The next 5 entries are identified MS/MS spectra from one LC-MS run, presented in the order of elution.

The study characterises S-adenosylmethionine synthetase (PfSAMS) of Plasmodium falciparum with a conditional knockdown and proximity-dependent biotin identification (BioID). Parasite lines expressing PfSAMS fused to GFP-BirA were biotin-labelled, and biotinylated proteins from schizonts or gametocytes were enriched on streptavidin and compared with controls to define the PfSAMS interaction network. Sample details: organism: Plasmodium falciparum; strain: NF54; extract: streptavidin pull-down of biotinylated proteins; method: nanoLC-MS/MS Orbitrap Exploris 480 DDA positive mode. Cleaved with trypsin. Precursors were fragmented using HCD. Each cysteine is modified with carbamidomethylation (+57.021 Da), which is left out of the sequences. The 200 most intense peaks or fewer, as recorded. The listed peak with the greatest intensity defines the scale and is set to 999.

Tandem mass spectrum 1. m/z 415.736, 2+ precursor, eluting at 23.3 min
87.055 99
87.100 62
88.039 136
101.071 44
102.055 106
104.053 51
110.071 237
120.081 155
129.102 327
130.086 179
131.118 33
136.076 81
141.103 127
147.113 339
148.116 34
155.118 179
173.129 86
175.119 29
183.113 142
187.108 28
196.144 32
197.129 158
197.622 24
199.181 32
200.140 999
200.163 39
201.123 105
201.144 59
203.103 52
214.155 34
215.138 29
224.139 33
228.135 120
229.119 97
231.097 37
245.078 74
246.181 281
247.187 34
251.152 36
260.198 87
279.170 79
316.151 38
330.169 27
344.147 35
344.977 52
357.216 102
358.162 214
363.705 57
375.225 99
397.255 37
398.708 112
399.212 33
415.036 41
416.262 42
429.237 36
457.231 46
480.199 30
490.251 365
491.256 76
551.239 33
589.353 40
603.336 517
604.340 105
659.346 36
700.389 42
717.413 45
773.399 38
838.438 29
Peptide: NIIDEVK (prob. 98%)
Annotation: [(87.06, "a1"), (88.04, "immonium D"), (102.06, "immonium E"), (129.10, "y1-H2O"), (130.09, "y1-NH3"), (147.11, "y1"), (148.12, "y1+i"), (200.14, "a2"), (201.12, "int(ID-CO)"), (201.14, "a2+i"), (228.14, "b2"), (229.12, "int(ID)"), (245.08, "int(DE)"), (246.18, "y2"), (247.19, "y2+i"), (344.15, "int(DEV)"), (357.22, "y3-H2O"), (358.16, "int(IDE)"), (375.23, "y3"), (457.23, "int(IDEV)"), (490.25, "y4"), (491.26, "y4+i"), (603.34, "y5"), (604.34, "y5+i")]

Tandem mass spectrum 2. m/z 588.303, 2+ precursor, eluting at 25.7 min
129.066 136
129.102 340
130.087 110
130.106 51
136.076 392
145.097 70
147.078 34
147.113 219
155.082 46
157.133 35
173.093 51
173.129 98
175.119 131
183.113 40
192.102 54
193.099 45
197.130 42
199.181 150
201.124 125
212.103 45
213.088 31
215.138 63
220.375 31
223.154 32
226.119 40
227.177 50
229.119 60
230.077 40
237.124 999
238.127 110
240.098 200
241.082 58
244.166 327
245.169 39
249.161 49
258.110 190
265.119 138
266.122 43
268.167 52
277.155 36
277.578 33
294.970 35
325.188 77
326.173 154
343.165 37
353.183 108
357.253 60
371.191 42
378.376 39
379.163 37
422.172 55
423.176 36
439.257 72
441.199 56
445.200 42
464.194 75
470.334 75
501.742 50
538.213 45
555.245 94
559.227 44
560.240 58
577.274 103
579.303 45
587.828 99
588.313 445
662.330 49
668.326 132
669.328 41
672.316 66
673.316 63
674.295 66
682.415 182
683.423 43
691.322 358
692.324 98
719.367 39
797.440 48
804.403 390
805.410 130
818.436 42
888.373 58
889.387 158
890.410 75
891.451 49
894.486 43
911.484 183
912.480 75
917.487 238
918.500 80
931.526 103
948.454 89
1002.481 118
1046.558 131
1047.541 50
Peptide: TYNDPDLLPK (prob. 95%)
Annotation: [(129.10, "y1-H2O"), (130.09, "y1-NH3"), (130.11, "y1-H2O+i"), (136.08, "immonium Y"), (147.11, "y1"), (237.12, "a2"), (238.13, "a2+i"), (244.17, "y2"), (245.17, "y2+i"), (265.12, "b2"), (266.12, "b2+i"), (326.17, "int(PDL)"), (357.25, "y3"), (379.16, "b3"), (439.26, "int(PDLL)"), (441.20, "int(DPDL)"), (470.33, "y4"), (682.42, "y6"), (683.42, "y6+i"), (797.44, "y7"), (911.48, "y8"), (912.48, "y8+i")]

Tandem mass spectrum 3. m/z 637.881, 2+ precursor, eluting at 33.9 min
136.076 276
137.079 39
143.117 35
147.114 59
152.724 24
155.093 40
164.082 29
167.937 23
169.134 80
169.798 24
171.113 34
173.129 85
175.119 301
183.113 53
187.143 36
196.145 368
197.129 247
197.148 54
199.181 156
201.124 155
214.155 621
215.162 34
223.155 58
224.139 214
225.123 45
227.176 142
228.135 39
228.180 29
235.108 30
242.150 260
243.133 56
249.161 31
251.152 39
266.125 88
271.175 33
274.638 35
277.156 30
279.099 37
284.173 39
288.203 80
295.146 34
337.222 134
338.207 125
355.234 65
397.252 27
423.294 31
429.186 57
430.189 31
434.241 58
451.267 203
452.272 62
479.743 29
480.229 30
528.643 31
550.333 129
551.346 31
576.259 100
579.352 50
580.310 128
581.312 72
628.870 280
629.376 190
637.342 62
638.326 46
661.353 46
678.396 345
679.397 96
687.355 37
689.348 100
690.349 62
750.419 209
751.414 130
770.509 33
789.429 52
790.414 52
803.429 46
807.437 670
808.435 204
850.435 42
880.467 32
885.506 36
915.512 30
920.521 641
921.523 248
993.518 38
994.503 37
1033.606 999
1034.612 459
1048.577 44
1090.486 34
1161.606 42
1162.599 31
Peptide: QILLEQVYIR (prob. 99%)
Annotation: [(136.08, "immonium Y"), (137.08, "immonium Y+i"), (175.12, "y1"), (199.18, "int(IL-CO)"), (214.16, "a2"), (224.14, "b2-H2O"), (225.12, "b2-NH3"), (227.18, "int(IL)"), (228.14, "int(QV)"), (228.18, "int(IL)+i"), (242.15, "b2"), (243.13, "int(LE)"), (249.16, "int(YI-CO)"), (271.18, "y2-NH3"), (277.16, "int(YI)"), (288.20, "y2"), (337.22, "b3-H2O"), (338.21, "b3-NH3"), (355.23, "b3"), (434.24, "y3-NH3"), (451.27, "y3"), (452.27, "y3+i"), (550.33, "y4"), (579.35, "b5-H2O"), (628.87, "precursor-H2O²⁺"), (629.38, "precursor-H2O²⁺+i"), (678.40, "y5"), (679.40, "y5+i"), (789.43, "y6-H2O"), (790.41, "y6-NH3"), (807.44, "y6"), (808.44, "y6+i"), (920.52, "y7"), (921.52, "y7+i"), (1033.61, "y8"), (1034.61, "y8+i")]
Probably co-isolated: HQYFILNNEGIEYLR, 3+, precursor 636.99. Ions: b2 266.13, b3 429.19, b4 576.26, y4 580.31, y6 750.42

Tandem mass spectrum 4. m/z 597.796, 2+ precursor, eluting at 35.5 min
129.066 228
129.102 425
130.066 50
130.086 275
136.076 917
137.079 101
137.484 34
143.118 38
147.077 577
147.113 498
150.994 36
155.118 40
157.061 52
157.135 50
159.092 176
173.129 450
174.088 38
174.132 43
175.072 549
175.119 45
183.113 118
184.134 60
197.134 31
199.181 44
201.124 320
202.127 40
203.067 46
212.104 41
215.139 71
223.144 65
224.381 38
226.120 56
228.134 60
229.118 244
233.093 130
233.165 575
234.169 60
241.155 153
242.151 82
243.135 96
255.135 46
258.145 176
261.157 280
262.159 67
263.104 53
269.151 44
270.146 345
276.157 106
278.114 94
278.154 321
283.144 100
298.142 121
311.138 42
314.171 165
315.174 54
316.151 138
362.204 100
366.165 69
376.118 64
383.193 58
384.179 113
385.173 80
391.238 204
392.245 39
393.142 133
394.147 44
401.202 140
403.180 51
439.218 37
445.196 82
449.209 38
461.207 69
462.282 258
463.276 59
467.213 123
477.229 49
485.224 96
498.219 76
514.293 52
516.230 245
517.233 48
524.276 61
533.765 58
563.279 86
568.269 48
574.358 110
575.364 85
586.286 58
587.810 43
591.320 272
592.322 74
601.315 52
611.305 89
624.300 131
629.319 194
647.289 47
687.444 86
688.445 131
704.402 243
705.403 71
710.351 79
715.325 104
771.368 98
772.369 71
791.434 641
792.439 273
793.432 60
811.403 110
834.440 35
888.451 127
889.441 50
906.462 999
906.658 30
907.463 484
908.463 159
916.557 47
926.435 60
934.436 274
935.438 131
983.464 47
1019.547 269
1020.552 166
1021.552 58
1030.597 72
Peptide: FIYFFDTNK (prob. 99%)
Annotation: [(129.10, "y1-H2O"), (130.09, "y1-NH3"), (136.08, "immonium Y"), (137.08, "immonium Y+i"), (147.11, "y1"), (233.17, "a2"), (234.17, "a2+i"), (362.20, "y3"), (477.23, "y4"), (624.30, "y5"), (771.37, "y6"), (772.37, "y6+i"), (934.44, "b7"), (935.44, "b7+i")]

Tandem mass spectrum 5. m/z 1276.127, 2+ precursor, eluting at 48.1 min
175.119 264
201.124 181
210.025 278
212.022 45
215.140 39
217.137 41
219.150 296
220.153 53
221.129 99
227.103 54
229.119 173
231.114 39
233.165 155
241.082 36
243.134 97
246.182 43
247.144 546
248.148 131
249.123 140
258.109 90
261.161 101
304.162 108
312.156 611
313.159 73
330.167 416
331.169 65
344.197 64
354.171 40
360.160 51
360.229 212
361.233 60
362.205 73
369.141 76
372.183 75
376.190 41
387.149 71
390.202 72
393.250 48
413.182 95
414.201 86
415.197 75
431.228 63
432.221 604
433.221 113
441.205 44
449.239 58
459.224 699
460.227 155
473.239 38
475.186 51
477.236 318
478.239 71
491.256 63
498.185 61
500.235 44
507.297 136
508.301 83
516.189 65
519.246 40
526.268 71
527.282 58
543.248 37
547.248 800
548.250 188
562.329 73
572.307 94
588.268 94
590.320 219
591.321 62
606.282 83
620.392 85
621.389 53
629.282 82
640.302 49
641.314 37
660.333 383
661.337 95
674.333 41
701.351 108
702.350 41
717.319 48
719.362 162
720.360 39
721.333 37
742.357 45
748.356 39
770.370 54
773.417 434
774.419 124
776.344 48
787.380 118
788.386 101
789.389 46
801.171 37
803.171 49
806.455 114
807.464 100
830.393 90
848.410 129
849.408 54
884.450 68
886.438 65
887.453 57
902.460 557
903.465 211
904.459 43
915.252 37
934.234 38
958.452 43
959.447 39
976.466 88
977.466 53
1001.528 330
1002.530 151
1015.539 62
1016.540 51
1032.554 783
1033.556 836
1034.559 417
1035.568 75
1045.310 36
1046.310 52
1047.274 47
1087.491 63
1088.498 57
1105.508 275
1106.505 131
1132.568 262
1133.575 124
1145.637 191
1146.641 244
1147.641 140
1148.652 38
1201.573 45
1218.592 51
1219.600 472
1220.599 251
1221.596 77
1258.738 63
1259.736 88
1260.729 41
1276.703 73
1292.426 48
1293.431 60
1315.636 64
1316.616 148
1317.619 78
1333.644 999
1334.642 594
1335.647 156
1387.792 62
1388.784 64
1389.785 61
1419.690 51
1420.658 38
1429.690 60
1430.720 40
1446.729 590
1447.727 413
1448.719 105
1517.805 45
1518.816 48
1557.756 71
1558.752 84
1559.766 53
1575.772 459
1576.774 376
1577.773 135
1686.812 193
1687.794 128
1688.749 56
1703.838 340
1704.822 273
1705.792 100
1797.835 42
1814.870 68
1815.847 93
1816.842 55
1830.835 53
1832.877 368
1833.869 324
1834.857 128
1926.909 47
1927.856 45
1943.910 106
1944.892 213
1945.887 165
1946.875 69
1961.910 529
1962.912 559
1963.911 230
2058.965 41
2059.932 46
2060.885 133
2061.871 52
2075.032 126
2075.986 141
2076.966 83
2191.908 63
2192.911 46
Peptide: DLTFIEEQEINSMVELIDQER (prob. 90%)
Annotation: [(175.12, "y1"), (201.12, "a2"), (215.14, "int(LT)"), (221.13, "int(TF-CO)"), (229.12, "b2"), (231.11, "int(TF-H2O)"), (233.17, "int(FI-CO)"), (243.13, "int(IE)"), (249.12, "int(TF)"), (258.11, "int(EQ)"), (261.16, "int(FI)"), (304.16, "y2"), (312.16, "b3-H2O"), (313.16, "b3-H2O+i"), (330.17, "b3"), (331.17, "b3+i"), (360.16, "int(MVE)"), (369.14, "int(EEQ-H2O)"), (387.15, "int(EEQ)"), (390.20, "int(FIE)"), (415.20, "y3-NH3"), (432.22, "y3"), (433.22, "y3+i"), (449.24, "a4"), (459.22, "b4-H2O"), (460.23, "b4-H2O+i"), (477.24, "b4"), (478.24, "b4+i"), (500.24, "int(IEEQ)"), (519.25, "int(FIEE)"), (547.25, "y4"), (548.25, "y4+i"), (562.33, "a5"), (572.31, "b5-H2O"), (590.32, "b5"), (591.32, "b5+i"), (660.33, "y5"), (661.34, "y5+i"), (701.35, "b6-H2O"), (702.35, "b6-H2O+i"), (719.36, "b6"), (720.36, "b6+i"), (773.42, "y6"), (774.42, "y6+i"), (830.39, "b7-H2O"), (848.41, "b7"), (849.41, "b7+i"), (884.45, "y7-H2O"), (902.46, "y7"), (903.47, "y7+i"), (958.45, "b8-H2O"), (976.47, "b8"), (977.47, "b8+i"), (1001.53, "y8"), (1002.53, "y8+i"), (1087.49, "b9-H2O"), (1088.50, "b9-H2O+i"), (1105.51, "b9"), (1106.51, "b9+i"), (1132.57, "y9"), (1133.58, "y9+i"), (1201.57, "b10-NH3"), (1218.59, "b10"), (1219.60, "y10"), (1220.60, "y10+i"), (1221.60, "y10+2i"), (1315.64, "y11-H2O"), (1316.62, "y11-NH3"), (1317.62, "y11-NH3+i"), (1333.64, "y11"), (1334.64, "y11+i"), (1335.65, "y11+2i"), (1429.69, "y12-NH3"), (1446.73, "y12"), (1447.73, "y12+i"), (1448.72, "y12+2i"), (1557.76, "y13-H2O"), (1558.75, "y13-NH3"), (1559.77, "y13-NH3+i"), (1575.77, "y13"), (1576.77, "y13+i"), (1577.77, "y13+2i"), (1686.81, "y14-NH3"), (1703.84, "y14"), (1814.87, "y15-H2O"), (1815.85, "y15-NH3"), (1816.84, "y15-NH3+i"), (1832.88, "y15"), (1833.87, "y15+i"), (1834.86, "y15+2i"), (1943.91, "y16-H2O"), (1944.89, "y16-NH3"), (1945.89, "y16-NH3+i"), (1946.88, "y16-NH3+2i"), (1961.91, "y16"), (1962.91, "y16+i"), (1963.91, "y16+2i")]